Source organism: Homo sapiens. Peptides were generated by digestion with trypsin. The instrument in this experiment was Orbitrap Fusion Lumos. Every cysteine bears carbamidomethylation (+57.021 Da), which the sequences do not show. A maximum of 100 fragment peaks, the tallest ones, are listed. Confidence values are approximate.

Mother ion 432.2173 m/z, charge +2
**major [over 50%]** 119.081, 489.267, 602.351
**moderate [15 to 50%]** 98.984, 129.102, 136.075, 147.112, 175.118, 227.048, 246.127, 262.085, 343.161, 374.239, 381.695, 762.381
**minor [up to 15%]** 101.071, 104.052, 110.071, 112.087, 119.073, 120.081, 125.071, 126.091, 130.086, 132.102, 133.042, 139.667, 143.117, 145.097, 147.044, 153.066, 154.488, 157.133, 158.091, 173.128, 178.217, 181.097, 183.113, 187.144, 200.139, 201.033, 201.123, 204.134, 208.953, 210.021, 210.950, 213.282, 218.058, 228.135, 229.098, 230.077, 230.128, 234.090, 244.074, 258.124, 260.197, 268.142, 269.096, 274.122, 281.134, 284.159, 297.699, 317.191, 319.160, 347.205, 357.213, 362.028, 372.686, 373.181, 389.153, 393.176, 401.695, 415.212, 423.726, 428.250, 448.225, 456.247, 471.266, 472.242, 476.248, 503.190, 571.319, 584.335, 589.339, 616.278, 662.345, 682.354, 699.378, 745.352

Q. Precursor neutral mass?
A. A neutral mass of 862.420 Da follows from (m/z − 1.00728) × 2.

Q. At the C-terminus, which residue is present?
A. It is lysine (K).

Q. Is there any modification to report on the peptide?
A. None to report.

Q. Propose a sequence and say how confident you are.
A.
* TCLDNLK	confident, 99%

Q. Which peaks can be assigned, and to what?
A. {"y1-H2O": 129.102, "y1-NH3": 130.086, "imm C(cam)": 133.042, "y1": 147.112, "a2": 234.090, "b2-H2O": 244.074, "y2": 260.197, "b2": 262.085, "internal LDN": 343.161, "y3-NH3": 357.213, "y6-H2O++": 372.686, "y6-NH3++": 373.181, "y3": 374.239, "y6++": 381.695, "internal LDNL": 456.247, "y4-NH3": 472.242, "y4": 489.267, "internal CLDN": 503.190, "y5-H2O": 584.335, "y5": 602.351, "y6-NH3": 745.352, "y6": 762.381}